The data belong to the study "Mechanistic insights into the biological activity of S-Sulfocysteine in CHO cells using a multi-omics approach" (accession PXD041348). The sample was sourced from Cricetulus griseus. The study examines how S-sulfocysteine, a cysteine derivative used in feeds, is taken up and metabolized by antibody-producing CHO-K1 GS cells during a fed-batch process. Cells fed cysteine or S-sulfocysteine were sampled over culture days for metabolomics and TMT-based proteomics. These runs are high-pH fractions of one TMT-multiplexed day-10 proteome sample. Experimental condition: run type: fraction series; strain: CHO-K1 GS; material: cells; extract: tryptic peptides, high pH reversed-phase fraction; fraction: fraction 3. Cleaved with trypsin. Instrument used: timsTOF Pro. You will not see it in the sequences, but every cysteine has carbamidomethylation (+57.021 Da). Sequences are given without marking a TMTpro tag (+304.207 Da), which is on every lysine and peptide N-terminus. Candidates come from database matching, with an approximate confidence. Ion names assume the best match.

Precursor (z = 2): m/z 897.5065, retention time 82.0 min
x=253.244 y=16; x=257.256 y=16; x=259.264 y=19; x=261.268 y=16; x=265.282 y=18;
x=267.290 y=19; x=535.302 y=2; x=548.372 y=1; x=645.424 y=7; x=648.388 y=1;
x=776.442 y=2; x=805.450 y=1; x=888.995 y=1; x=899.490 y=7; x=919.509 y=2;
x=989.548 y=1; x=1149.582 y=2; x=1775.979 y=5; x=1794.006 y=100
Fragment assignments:
548.372 y(2) +PK
645.424 y(3) +P
805.450 y(4) +C
919.509 y(5) +N
535.302 b(2) +TE
648.388 b(3) +I
776.442 b(4) +Q
989.548 b(6) +VN
1149.582 b(7) +C
888.995 parent-NH3++
1794.006 parent
Call: TEIQVNCPPK
Certainty: strong, 90%
PTMs: only the fixed ones | Molecular formula: C66[13C]14H134N16[15N]4O23S | Error: -1.0 ppm | Share of listed intensity explained: 51% | Neutral mass: 1792.998 Da | Order taken from the database: T1-E2, P9-K10